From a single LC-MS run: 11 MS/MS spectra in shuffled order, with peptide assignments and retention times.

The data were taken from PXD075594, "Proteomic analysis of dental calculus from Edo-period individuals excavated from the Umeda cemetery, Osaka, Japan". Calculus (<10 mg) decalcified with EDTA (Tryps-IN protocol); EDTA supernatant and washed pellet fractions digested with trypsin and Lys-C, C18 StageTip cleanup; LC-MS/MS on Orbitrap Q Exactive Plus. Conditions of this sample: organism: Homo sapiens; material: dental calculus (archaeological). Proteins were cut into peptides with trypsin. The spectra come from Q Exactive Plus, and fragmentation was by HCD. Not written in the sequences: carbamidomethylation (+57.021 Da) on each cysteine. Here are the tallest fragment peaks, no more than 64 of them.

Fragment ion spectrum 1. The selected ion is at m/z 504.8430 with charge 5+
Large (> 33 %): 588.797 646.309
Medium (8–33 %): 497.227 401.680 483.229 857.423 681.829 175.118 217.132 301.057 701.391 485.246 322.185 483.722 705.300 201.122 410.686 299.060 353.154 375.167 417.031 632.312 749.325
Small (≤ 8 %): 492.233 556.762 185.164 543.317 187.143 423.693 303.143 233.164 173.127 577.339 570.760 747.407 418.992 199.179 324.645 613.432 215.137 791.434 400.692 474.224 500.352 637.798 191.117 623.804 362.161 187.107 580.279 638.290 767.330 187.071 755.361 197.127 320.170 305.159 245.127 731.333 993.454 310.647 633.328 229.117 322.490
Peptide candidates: {"EEGGRHTPFFAN(deam)YRPQFYFR": "99%"}
What each peak is: 175.118 is y(1) | 187.071 is int(EG) | 217.132 is int(PF-CO) | 245.127 is int(PF) | 305.159 is y(2)-NH3 | 320.170 is int(YR) | 322.185 is y(2) | 324.645 is b(6)-H2O++ | 375.167 is b(7)-H2O++ | 423.693 is b(8)-H2O++ | 483.229 is int(HTPF) | 485.246 is y(3) | 497.227 is b(9)-H2O++ | 570.760 is b(10)-H2O++ | 580.279 is y(8)-NH3++ | 588.797 is y(8)++ | 632.312 is y(4) | 637.798 is y(9)-NH3++ | 646.309 is y(9)++ | 681.829 is y(10)++ | 749.325 is b(7)-H2O | 755.361 is y(11)++ | 767.330 is b(7) | 857.423 is y(6) | 993.454 is b(9)-H2O
Elution time: 98.2 minutes

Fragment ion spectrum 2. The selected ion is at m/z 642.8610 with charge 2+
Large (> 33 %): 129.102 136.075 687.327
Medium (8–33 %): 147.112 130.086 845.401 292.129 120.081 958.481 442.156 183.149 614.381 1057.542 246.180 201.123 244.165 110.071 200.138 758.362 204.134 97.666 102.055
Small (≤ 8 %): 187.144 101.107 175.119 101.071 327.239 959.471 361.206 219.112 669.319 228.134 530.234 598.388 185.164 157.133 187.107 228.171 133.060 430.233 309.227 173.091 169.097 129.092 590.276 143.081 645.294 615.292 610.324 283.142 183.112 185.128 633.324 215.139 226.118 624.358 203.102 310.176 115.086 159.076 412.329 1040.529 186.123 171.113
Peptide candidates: {"KVVISAPGGN(deam)DVK": "95%"}
What each peak is: 101.107 is a(1) | 129.102 is y(1)-H2O | 130.086 is y(1)-NH3 | 147.112 is y(1) | 226.118 is int(APG) | 228.171 is b(2) | 246.180 is y(2) | 309.227 is b(3)-H2O | 327.239 is b(3) | 361.206 is y(3) | 442.156 is int(PGGN(deam)D) | 590.276 is y(6) | 598.388 is b(6) | 669.319 is y(7)-H2O | 687.327 is y(7) | 758.362 is y(8) | 845.401 is y(9) | 958.481 is y(10) | 1040.529 is y(11)-NH3 | 1057.542 is y(11)
Elution time: 41.4 minutes

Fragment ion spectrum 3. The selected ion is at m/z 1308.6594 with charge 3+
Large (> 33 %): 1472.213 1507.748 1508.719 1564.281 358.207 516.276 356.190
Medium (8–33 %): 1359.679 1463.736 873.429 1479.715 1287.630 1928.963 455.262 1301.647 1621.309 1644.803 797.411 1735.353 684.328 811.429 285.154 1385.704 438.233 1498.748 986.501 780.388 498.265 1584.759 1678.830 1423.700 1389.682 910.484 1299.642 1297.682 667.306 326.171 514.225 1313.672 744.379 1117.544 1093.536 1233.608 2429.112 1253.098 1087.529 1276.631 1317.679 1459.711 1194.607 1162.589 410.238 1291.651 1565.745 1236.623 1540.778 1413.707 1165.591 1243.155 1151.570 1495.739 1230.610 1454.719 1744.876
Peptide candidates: {"AVANVNDIIAPEVIGFDAADQRGLDQ(deam)LMIELDGTPNK": "95%"}
What each peak is: 285.154 is int(VAN) | 326.171 is int(PEV) | 356.190 is b(4) | 358.207 is y(3) | 438.233 is b(5)-NH3 | 455.262 is b(5) | 498.265 is y(5)-H2O | 516.276 is y(5) | 667.306 is b(7)-NH3 | 684.328 is b(7) | 744.379 is y(7) | 780.388 is b(8)-NH3 | 797.411 is b(8) | 873.429 is y(8) | 910.484 is b(9) | 986.501 is y(9) | 1093.536 is y(20)++ | 1117.544 is y(10) | 1253.098 is y(23)++ | 1359.679 is y(12) | 1423.700 is y(26)++ | 1472.213 is y(27)++ | 1498.748 is y(28)-H2O++ | 1507.748 is y(28)++ | 1564.281 is y(29)++ | 1644.803 is y(15) | 1735.353 is y(32)++ | 1928.963 is y(17)
Elution time: 129.0 minutes

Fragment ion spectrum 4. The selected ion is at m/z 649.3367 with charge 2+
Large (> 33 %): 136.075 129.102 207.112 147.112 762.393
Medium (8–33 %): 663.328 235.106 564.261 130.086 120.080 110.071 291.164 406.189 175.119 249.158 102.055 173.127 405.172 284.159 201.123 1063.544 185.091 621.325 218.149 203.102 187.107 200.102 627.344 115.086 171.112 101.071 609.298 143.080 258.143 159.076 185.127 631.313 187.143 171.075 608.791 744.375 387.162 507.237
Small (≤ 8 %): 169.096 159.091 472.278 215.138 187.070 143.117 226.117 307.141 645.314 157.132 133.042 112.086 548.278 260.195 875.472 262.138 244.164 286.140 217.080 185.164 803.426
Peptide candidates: {"AYSTIVVGTDGSK": "99%"}
What each peak is: 129.102 is y(1)-H2O | 130.086 is y(1)-NH3 | 136.075 is Imm-Y | 147.112 is y(1) | 159.076 is int(GT) | 187.143 is int(TI-CO) | 207.112 is a(2) | 215.138 is int(TI) | 217.080 is int(TD) | 235.106 is b(2) | 258.143 is int(VGT) | 291.164 is y(3) | 405.172 is b(4)-H2O | 406.189 is y(4) | 507.237 is y(5) | 564.261 is y(6) | 645.314 is y(7)-H2O | 663.328 is y(7) | 744.375 is y(8)-H2O | 762.393 is y(8) | 875.472 is y(9) | 1063.544 is y(11)
Elution time: 51.6 minutes

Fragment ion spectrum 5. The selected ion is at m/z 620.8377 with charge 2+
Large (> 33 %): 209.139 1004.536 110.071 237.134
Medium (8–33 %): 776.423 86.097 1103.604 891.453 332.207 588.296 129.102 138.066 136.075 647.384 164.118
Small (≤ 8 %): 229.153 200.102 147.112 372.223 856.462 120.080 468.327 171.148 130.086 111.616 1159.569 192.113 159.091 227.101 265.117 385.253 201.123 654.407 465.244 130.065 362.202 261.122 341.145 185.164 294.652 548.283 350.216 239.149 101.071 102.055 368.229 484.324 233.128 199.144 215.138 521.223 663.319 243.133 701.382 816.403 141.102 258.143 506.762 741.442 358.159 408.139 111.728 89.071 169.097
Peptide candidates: {"HVLDEYVRPL": "99%"}
What each peak is: 86.097 is Imm-L/I | 102.055 is Imm-E | 110.071 is Imm-H | 136.075 is Imm-Y | 209.139 is a(2) | 229.153 is y(2) | 237.134 is b(2) | 332.207 is b(3)-H2O | 350.216 is b(3) | 358.159 is int(LDE) | 368.229 is y(3)-NH3 | 385.253 is y(3) | 408.139 is int(DEY) | 465.244 is b(4) | 484.324 is y(4) | 506.762 is b(8)++ | 521.223 is int(LDEY) | 548.283 is int(EYVR) | 647.384 is y(5) | 776.423 is y(6) | 891.453 is y(7) | 1004.536 is y(8) | 1103.604 is y(9)
Elution time: 77.1 minutes

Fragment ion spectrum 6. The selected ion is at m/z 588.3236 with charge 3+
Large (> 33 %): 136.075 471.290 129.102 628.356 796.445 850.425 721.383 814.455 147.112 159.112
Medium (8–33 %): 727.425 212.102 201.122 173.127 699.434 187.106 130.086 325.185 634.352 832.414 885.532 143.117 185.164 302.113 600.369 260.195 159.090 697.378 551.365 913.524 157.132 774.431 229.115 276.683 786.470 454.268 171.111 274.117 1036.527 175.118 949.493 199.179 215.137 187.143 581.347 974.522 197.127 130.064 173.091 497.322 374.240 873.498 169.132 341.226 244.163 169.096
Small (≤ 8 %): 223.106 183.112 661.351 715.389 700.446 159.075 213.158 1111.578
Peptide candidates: {"AVRGLMVSVESYPNLK": "99%"}
What each peak is: 129.102 is y(1)-H2O | 130.086 is y(1)-NH3 | 136.075 is Imm-Y | 143.117 is a(2) | 147.112 is y(1) | 159.112 is int(VS-CO) | 169.096 is int(VS-H2O) | 171.111 is b(2) | 187.106 is int(VS) | 201.122 is int(VE-CO) | 212.102 is int(PN) | 229.115 is int(VE) | 260.195 is y(2) | 325.185 is int(PNL) | 374.240 is y(3) | 454.268 is y(4)-NH3 | 471.290 is y(4) | 628.356 is b(6) | 634.352 is y(5) | 699.434 is a(7) | 721.383 is y(6) | 727.425 is b(7) | 796.445 is b(8)-H2O | 814.455 is b(8) | 832.414 is y(7)-H2O | 850.425 is y(7) | 885.532 is a(9) | 913.524 is b(9) | 949.493 is y(8) | 1036.527 is y(9) | 1111.578 is b(11)-H2O
Elution time: 88.7 minutes

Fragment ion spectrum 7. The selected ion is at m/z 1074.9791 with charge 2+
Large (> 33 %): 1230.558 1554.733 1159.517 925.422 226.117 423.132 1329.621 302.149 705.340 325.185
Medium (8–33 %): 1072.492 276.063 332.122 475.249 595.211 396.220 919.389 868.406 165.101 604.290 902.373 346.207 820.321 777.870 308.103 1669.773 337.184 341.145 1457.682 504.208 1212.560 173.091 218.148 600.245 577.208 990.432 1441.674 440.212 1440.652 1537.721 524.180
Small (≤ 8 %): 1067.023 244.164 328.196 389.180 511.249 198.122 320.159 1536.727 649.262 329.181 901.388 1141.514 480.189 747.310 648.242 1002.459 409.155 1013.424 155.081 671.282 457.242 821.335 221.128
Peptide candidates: {"ATFCN(deam)PQVASFGYTEEQAK": "99%"}
What each peak is: 155.081 is b(2)-H2O | 173.091 is b(2) | 198.122 is int(PQ-CO) | 218.148 is y(2) | 226.117 is int(PQ) | 276.063 is int(CN(deam)) | 302.149 is b(3)-H2O | 308.103 is int(FC) | 320.159 is b(3) | 325.185 is int(PQV) | 328.196 is y(3)-H2O | 329.181 is y(3)-NH3 | 341.145 is int(N(deam)PQ) | 346.207 is y(3) | 396.220 is int(PQVA) | 409.155 is int(TFC) | 423.132 is int(FCN(deam)) | 440.212 is int(N(deam)PQV) | 457.242 is y(4)-H2O | 475.249 is y(4) | 480.189 is b(4) | 524.180 is int(TFCN(deam)) | 577.208 is b(5)-H2O | 595.211 is b(5) | 604.290 is y(5) | 705.340 is y(6) | 777.870 is y(14)++ | 820.321 is b(7) | 868.406 is y(7) | 901.388 is b(8)-H2O | 902.373 is b(8)-NH3 | 919.389 is b(8) | 925.422 is y(8) | 990.432 is b(9) | 1072.492 is y(9) | 1141.514 is y(10)-H2O | 1159.517 is y(10) | 1212.560 is y(11)-H2O | 1230.558 is y(11) | 1329.621 is y(12) | 1440.652 is y(13)-NH3 | 1457.682 is y(13) | 1536.727 is y(14)-H2O | 1537.721 is y(14)-NH3 | 1554.733 is y(14) | 1669.773 is y(15)
Elution time: 86.6 minutes

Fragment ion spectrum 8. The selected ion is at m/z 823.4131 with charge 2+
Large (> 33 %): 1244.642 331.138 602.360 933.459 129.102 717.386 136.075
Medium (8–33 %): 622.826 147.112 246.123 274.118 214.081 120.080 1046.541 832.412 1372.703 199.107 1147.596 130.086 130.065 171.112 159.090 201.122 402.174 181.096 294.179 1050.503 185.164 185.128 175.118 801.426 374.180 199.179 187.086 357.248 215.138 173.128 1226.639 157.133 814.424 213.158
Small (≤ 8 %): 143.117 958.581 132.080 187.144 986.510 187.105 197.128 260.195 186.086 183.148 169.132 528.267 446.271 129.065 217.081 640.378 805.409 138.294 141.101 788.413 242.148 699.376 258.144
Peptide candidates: {"SWGAPTITN(deam)DGVSIAR": "99%"}
What each peak is: 129.065 is int(GA) | 157.133 is int(IA-CO) | 159.090 is Imm-W | 171.112 is int(PT-CO) | 173.128 is int(SI-CO) | 175.118 is y(1) | 181.096 is int(PT-H2O) | 185.128 is int(IA) | 187.105 is int(VS) | 187.144 is int(TI-CO) | 197.128 is int(TI-H2O) | 199.107 is int(PT) | 201.122 is int(SI) | 215.138 is int(TI) | 217.081 is int(TN(deam)) | 246.123 is a(2) | 274.118 is b(2) | 331.138 is b(3) | 374.180 is a(4) | 402.174 is b(4) | 446.271 is y(4) | 528.267 is int(PTITN(deam)) | 602.360 is y(6) | 622.826 is y(12)++ | 699.376 is y(7)-H2O | 717.386 is y(7) | 832.412 is y(8) | 933.459 is y(9) | 1046.541 is y(10) | 1147.596 is y(11) | 1226.639 is y(12)-H2O | 1244.642 is y(12) | 1372.703 is y(14)
Elution time: 91.5 minutes

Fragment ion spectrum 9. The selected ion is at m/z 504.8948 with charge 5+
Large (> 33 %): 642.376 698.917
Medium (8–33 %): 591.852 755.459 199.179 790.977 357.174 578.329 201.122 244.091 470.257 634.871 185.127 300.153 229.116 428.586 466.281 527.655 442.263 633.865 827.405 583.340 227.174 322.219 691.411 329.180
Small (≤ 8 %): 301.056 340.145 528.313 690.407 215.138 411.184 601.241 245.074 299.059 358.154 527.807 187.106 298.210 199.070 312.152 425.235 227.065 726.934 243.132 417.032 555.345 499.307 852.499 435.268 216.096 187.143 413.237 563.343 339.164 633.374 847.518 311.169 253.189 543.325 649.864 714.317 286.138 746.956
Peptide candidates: {"LIN(deam)GALEDLALITGQKPELRRAK": "95%"}
What each peak is: 185.127 is int(AL) | 187.143 is int(IT-CO) | 199.179 is a(2) | 201.122 is y(2)-NH3 | 215.138 is int(IT) | 227.065 is int(ED-H2O) | 227.174 is b(2) | 229.116 is int(IN(deam)) | 243.132 is int(LE) | 244.091 is int(N(deam)GA) | 245.074 is int(ED) | 286.138 is int(IN(deam)G) | 298.210 is int(LAL) | 300.153 is int(DLA) | 322.219 is y(5)++ | 357.174 is int(IN(deam)GA) | 413.237 is int(DLAL) | 428.586 is y(11)+++ | 435.268 is y(7)++ | 442.263 is a(5) | 466.281 is y(12)+++ | 470.257 is b(5) | 527.655 is y(14)+++ | 555.345 is a(6) | 563.343 is y(9)++ | 583.340 is b(6) | 591.852 is y(10)++ | 633.374 is y(11)-H2O++ | 633.865 is y(11)-NH3++ | 642.376 is y(11)++ | 690.407 is y(12)-NH3++ | 698.917 is y(12)++ | 755.459 is y(13)++ | 790.977 is y(14)++ | 827.405 is b(8) | 847.518 is y(15)++ | 852.499 is y(7)-NH3
Elution time: 106.8 minutes

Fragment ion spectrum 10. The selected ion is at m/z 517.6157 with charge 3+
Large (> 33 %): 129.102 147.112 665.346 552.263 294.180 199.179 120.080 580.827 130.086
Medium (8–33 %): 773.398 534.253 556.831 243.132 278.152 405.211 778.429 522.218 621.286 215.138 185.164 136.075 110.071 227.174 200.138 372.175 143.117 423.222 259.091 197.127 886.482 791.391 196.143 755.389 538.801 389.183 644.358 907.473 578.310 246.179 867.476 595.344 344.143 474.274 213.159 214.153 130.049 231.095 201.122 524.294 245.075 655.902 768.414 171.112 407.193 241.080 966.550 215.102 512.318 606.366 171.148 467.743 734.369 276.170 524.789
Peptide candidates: {"AKLTTEELIEQ(deam)FK": "99%"}
What each peak is: 120.080 is Imm-F | 129.102 is y(1)-H2O | 130.086 is y(1)-NH3 | 147.112 is y(1) | 200.138 is b(2) | 276.170 is y(2)-H2O | 294.180 is y(2) | 372.175 is int(EEL) | 405.211 is y(3)-H2O | 423.222 is y(3) | 534.253 is y(4)-H2O | 552.263 is y(4) | 644.358 is b(6) | 665.346 is y(5) | 755.389 is b(7)-H2O | 773.398 is b(7) | 778.429 is y(6) | 886.482 is b(8) | 907.473 is y(7)
Elution time: 94.6 minutes

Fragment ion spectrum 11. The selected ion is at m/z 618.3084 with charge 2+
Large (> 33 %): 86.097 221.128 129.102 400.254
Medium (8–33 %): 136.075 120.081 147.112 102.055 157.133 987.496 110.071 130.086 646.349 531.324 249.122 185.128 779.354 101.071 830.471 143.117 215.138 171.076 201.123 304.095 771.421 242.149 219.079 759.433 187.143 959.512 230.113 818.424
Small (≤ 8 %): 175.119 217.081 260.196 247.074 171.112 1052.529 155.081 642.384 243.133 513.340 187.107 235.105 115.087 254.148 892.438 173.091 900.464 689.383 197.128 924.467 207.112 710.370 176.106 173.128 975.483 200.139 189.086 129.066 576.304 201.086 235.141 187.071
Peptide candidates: {"TFSQ(deam)Q(deam)ELPGVK": "99%"}
What each peak is: 86.097 is Imm-L/I | 102.055 is Imm-E | 120.081 is Imm-F | 129.102 is y(1)-H2O | 130.086 is y(1)-NH3 | 147.112 is y(1) | 155.081 is int(PG) | 189.086 is int(SQ(deam)-CO) | 207.112 is int(FS-CO) | 215.138 is int(EL-CO) | 217.081 is int(SQ(deam)) | 221.128 is a(2) | 235.105 is int(FS) | 243.133 is int(EL) | 249.122 is b(2) | 254.148 is int(PGV) | 400.254 is y(4) | 513.340 is y(5) | 642.384 is y(6) | 771.421 is y(7) | 900.464 is y(8) | 987.496 is y(9)
Elution time: 67.9 minutes